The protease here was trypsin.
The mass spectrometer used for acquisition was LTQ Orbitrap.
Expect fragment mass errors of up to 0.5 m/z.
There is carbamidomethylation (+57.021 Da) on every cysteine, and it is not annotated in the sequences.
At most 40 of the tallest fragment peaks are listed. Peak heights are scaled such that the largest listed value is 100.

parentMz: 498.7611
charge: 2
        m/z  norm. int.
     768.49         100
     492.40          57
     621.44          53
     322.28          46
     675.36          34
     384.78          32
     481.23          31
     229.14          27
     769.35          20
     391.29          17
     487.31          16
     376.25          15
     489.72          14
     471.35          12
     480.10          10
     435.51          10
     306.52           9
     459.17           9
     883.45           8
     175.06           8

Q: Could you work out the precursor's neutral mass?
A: The calculation (m/z − 1.00728) × 2 returns 995.508 Da.

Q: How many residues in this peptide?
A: Its length is 8 residues.

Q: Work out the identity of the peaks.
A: y1 (175.06), y2 (322.28), y3 (435.51), y4 (492.40), y5 (621.44), y6 (768.49), y6²⁺ (384.78), y7 (883.45), b2 (229.14), b3 (376.25), b6 (675.36), b4-H2O (487.31), p-H2O²⁺ (489.72), y6 13C (769.35)

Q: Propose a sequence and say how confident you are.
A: LDFEGIFR - 99%

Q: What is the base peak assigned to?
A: The m/z 768.49 peak is y6, meaning the last 6 residues (FEGIFR), charge 1+.

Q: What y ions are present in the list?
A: y1, y2, y3, y4, y5, y6 and y7.

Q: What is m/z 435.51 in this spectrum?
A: That's y3 at m/z 435.51, in other words the last 3 residues (IFR), charge 1+.